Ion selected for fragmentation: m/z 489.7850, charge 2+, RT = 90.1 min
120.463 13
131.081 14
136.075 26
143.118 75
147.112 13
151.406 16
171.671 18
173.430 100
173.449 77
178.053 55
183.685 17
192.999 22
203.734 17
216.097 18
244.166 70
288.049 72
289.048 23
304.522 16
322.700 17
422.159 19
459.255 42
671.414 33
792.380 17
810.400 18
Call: [Gln->pyro-Glu]-QPVLVSQPK (secure, 99%)
Molecular formula: C45H75N11O13
Monoisotopic mass: 977.5546 Da
Share of listed intensity explained: 19%
Protein: Piwi-like protein 1 (Piwil1, Q9JMB7)
Location: 360-368
Taxon: Mus musculus
Peaks accounted for:
147.112,y1
244.166,y2
459.255,y4
671.414,y6

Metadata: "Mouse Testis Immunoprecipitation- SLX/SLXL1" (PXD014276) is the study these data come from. Sample from Mus musculus. The protease used was trypsin. Fragmented using HCD.